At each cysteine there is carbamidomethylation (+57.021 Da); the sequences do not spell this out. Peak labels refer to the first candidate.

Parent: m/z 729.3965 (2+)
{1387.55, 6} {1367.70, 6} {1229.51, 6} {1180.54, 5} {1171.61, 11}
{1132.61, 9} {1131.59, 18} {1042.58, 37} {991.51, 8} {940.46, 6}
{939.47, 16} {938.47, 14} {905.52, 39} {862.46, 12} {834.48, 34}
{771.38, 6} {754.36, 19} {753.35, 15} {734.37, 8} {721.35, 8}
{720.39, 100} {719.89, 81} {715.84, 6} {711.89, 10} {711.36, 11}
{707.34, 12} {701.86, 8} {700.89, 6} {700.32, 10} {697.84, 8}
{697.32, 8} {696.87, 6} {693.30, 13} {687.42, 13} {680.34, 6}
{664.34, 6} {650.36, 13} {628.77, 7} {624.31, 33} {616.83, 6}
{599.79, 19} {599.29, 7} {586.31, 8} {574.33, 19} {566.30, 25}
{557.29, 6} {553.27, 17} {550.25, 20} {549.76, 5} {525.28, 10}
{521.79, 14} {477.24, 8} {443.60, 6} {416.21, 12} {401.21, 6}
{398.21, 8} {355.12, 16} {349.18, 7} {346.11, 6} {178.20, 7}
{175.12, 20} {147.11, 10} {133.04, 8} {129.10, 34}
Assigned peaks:
175.12	y1+ +R
574.33	y5+
687.42	y6+ +L
834.48	y7+ +F
905.52	y8+ +A
1042.58	y9+ +H
521.79	y9++
1171.61	y10+ +E
586.31	y10++
650.36	y11++ +K
700.89	y12++ +T
416.21	b4+
553.27	b5+ +H
624.31	b6+ +A
771.38	b7+ +F
398.21	b4-H2O+
754.36	b7-NH3+
477.24	b9-H2O++
525.28	a5+
720.39	p-H2O++
Possible peptides:
* GTKEHAFLSAQLR: near certain
Elemental formula: C64H104N20O19
Theoretical neutral mass: 1456.7787 Da
Error: -0.1 ppm
Cleavages seen: 9 of 12
Neutral mass: 1456.778 Da
Stretches of unproven order: S9-L12

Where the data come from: Recorded for this sample: run type: standard. The experiment used HCD for fragmentation. No biological sample was used; the peptides were synthesised.